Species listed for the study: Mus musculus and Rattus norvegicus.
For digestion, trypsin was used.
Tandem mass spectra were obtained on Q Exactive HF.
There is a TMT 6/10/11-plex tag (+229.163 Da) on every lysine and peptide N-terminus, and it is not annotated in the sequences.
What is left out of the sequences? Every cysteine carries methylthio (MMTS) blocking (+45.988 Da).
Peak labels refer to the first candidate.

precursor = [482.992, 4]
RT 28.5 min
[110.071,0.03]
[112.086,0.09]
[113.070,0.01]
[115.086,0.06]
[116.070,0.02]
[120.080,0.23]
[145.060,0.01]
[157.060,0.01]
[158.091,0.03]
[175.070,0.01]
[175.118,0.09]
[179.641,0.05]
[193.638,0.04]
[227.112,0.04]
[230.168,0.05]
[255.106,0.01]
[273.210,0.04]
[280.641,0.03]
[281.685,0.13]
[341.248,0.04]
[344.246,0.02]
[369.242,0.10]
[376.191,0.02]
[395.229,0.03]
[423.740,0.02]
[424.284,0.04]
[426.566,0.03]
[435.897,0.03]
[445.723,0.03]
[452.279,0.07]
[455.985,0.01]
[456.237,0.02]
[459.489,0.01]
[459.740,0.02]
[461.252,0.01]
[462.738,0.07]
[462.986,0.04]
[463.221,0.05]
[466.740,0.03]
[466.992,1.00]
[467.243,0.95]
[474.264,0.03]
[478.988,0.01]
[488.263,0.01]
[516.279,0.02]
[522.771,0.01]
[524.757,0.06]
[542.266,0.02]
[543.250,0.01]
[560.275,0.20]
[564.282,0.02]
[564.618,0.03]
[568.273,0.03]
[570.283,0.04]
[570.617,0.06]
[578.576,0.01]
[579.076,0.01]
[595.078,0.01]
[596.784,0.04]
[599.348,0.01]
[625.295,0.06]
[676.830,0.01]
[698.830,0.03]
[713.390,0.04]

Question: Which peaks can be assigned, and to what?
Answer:
mz,ion
175.118,y1 +R
376.191,y3 +SN
463.221,y4 +S
560.275,y5 +P
280.641,y5++
445.723,y8++ +SSR
524.757,y10++ +GT
568.273,y11++ +S
596.784,y12++ +G
625.295,y13++ +G
698.830,y14++ +F
193.638,b1++ +R
158.091,y1-NH3
542.266,y5-H2O
543.250,y5-NH3
516.279,b2-NH3
676.830,b11-NH3++
466.992,prec-CH4SO++++
112.086,immonium R-NH3
120.080,immonium F
230.168,intact tag
467.243,prec-CH4SO++++ iso1

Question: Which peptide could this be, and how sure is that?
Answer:
  RM(ox)FGGSGTSSRPSSNR	99%

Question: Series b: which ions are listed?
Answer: b1.

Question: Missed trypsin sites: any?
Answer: 1: after R1.